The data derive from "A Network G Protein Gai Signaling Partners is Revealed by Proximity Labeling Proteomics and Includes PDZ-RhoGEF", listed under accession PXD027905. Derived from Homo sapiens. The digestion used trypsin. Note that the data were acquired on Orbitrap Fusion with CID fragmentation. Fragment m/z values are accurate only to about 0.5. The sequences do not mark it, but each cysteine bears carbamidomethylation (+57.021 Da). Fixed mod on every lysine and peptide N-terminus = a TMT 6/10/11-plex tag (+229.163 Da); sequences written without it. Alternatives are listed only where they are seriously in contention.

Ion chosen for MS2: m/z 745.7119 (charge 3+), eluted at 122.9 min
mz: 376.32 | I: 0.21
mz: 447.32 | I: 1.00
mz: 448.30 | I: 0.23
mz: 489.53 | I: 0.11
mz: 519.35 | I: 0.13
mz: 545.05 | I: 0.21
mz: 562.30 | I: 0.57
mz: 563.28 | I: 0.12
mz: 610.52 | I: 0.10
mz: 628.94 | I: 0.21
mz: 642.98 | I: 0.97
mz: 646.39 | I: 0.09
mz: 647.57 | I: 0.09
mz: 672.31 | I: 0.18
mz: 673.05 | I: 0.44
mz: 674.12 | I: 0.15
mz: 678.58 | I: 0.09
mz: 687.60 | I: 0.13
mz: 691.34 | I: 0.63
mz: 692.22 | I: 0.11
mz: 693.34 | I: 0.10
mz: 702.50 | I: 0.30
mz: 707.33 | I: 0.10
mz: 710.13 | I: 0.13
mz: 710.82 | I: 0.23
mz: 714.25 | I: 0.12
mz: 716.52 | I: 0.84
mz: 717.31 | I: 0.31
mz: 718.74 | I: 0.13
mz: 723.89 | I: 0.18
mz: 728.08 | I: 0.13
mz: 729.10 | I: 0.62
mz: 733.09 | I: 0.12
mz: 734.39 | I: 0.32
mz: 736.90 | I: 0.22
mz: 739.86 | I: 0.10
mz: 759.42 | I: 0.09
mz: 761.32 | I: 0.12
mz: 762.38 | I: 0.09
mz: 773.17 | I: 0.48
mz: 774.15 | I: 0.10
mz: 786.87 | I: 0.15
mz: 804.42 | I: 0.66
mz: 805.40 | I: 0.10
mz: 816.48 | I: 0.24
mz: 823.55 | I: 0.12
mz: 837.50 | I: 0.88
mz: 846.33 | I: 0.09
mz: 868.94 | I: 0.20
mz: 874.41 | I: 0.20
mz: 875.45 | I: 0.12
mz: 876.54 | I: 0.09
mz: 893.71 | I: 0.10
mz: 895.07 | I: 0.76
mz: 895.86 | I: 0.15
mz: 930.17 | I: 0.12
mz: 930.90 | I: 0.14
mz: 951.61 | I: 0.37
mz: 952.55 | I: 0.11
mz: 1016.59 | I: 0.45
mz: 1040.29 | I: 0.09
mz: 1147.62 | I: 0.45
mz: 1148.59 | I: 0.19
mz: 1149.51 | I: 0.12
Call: GMTPAEAEMHFLEN[+0.9840]AK
Estimated confidence: high, 99%
PTMs: deamidation on N14 | Calculated mass: 2234.1117 Da | Mass error: +1.0 ppm | Explained intensity: 61% | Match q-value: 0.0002 | Source protein: Band 4.1-like protein 3 (EPB41L3, Q9Y2J2) | Organism: Homo sapiens | Neutral mass: 2234.114 Da
Ions assigned:
mz: 376.32 | I: 0.21 | assignment: y1
mz: 447.32 | I: 1.00 | assignment: y2
mz: 448.30 | I: 0.23 | assignment: y2+i
mz: 489.53 | I: 0.11 | assignment: n/a
mz: 519.35 | I: 0.13 | assignment: b3
mz: 545.05 | I: 0.21 | assignment: y7(2+)
mz: 562.30 | I: 0.57 | assignment: y3
mz: 563.28 | I: 0.12 | assignment: y3+i
mz: 610.52 | I: 0.10 | assignment: y8(2+)
mz: 628.94 | I: 0.21 | assignment: n/a
mz: 642.98 | I: 0.97 | assignment: b10(2+)
mz: 646.39 | I: 0.09 | assignment: n/a
mz: 647.57 | I: 0.09 | assignment: n/a
mz: 672.31 | I: 0.18 | assignment: n/a
mz: 673.05 | I: 0.44 | assignment: n/a
mz: 674.12 | I: 0.15 | assignment: n/a
mz: 678.58 | I: 0.09 | assignment: n/a
mz: 687.60 | I: 0.13 | assignment: n/a
mz: 691.34 | I: 0.63 | assignment: y4
mz: 692.22 | I: 0.11 | assignment: y4+i
mz: 693.34 | I: 0.10 | assignment: n/a
mz: 702.50 | I: 0.30 | assignment: n/a
mz: 707.33 | I: 0.10 | assignment: b11-18(2+)
mz: 710.13 | I: 0.13 | assignment: n/a
mz: 710.82 | I: 0.23 | assignment: n/a
mz: 714.25 | I: 0.12 | assignment: n/a
mz: 716.52 | I: 0.84 | assignment: b11(2+)
mz: 717.31 | I: 0.31 | assignment: n/a
mz: 718.74 | I: 0.13 | assignment: n/a
mz: 723.89 | I: 0.18 | assignment: n/a
mz: 728.08 | I: 0.13 | assignment: n/a
mz: 729.10 | I: 0.62 | assignment: n/a
mz: 733.09 | I: 0.12 | assignment: n/a
mz: 734.39 | I: 0.32 | assignment: n/a
mz: 736.90 | I: 0.22 | assignment: n/a
mz: 739.86 | I: 0.10 | assignment: precursor-18(3+)
mz: 759.42 | I: 0.09 | assignment: n/a
mz: 761.32 | I: 0.12 | assignment: n/a
mz: 762.38 | I: 0.09 | assignment: n/a
mz: 773.17 | I: 0.48 | assignment: b12(2+)
mz: 774.15 | I: 0.10 | assignment: n/a
mz: 786.87 | I: 0.15 | assignment: n/a
mz: 804.42 | I: 0.66 | assignment: y5
mz: 805.40 | I: 0.10 | assignment: y5+i
mz: 816.48 | I: 0.24 | assignment: b6
mz: 823.55 | I: 0.12 | assignment: n/a
mz: 837.50 | I: 0.88 | assignment: b13(2+)
mz: 846.33 | I: 0.09 | assignment: n/a
mz: 868.94 | I: 0.20 | assignment: n/a
mz: 874.41 | I: 0.20 | assignment: n/a
mz: 875.45 | I: 0.12 | assignment: n/a
mz: 876.54 | I: 0.09 | assignment: n/a
mz: 893.71 | I: 0.10 | assignment: n/a
mz: 895.07 | I: 0.76 | assignment: b14(2+)
mz: 895.86 | I: 0.15 | assignment: n/a
mz: 930.17 | I: 0.12 | assignment: n/a
mz: 930.90 | I: 0.14 | assignment: n/a
mz: 951.61 | I: 0.37 | assignment: y6
mz: 952.55 | I: 0.11 | assignment: y6+i
mz: 1016.59 | I: 0.45 | assignment: b8
mz: 1040.29 | I: 0.09 | assignment: n/a
mz: 1147.62 | I: 0.45 | assignment: b9
mz: 1148.59 | I: 0.19 | assignment: b9+i
mz: 1149.51 | I: 0.12 | assignment: n/a